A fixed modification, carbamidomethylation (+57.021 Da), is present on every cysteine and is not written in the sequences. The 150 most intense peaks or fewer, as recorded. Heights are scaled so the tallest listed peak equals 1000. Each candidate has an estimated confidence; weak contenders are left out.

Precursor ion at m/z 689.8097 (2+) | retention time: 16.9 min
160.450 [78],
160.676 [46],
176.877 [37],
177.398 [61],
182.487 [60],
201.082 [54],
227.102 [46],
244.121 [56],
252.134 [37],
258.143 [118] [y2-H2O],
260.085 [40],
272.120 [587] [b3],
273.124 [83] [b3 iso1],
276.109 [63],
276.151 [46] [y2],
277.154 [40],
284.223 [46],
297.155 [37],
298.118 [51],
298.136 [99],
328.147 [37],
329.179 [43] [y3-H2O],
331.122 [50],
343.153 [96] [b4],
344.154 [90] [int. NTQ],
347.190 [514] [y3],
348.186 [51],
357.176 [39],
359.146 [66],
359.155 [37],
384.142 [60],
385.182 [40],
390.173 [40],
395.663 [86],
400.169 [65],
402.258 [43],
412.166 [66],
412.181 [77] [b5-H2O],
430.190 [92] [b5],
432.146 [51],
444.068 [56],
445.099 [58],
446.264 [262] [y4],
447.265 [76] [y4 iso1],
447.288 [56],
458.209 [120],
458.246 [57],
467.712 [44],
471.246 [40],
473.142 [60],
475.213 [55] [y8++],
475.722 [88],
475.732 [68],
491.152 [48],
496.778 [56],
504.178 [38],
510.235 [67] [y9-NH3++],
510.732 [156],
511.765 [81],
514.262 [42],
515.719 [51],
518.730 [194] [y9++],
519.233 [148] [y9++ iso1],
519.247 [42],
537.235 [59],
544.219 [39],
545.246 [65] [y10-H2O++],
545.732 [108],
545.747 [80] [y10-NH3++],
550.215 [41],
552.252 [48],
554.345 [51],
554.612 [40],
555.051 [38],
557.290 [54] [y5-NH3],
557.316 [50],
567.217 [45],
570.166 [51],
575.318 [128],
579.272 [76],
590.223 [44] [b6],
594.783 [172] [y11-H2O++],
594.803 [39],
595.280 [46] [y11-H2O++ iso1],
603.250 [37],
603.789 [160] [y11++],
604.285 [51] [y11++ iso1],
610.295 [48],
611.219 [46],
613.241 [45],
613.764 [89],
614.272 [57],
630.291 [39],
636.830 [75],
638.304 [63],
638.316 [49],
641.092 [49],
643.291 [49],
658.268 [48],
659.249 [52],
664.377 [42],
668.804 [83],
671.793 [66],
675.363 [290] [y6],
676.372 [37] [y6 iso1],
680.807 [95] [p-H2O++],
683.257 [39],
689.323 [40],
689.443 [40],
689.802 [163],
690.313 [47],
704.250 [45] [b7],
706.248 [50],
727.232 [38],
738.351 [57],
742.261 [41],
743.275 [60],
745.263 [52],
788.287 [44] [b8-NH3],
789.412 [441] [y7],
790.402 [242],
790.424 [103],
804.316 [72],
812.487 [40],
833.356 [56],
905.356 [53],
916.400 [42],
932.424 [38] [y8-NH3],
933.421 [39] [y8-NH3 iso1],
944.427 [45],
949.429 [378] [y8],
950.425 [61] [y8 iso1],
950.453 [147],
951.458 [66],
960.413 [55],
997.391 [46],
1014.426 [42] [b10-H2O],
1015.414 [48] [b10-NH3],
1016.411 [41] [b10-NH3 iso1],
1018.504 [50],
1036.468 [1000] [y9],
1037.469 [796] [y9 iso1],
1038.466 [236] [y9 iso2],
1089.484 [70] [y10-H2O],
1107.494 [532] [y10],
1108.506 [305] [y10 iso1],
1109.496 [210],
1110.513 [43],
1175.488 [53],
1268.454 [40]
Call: GDVASCNTQVAEK
Chance of being right: 0.99
Alternative assignments: nothing close
Error: -10.6 ppm
Intensity explained: 55%
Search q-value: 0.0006
Neutral mass: 1377.605 Da
Order not fixed by the main ion series: G1-D2, T8-Q9, E12-K13

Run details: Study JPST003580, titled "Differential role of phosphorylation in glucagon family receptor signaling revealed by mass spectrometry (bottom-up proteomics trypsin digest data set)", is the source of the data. The specimen is from Homo sapiens. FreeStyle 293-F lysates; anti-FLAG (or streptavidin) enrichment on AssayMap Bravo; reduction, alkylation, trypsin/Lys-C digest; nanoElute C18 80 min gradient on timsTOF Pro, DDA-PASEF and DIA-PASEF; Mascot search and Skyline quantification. Recorded for this sample: strain: FreeStyle 293-F; material: cells; treatment: vehicle (DMSO); time: 10 min. Protein digestion was performed with trypsin.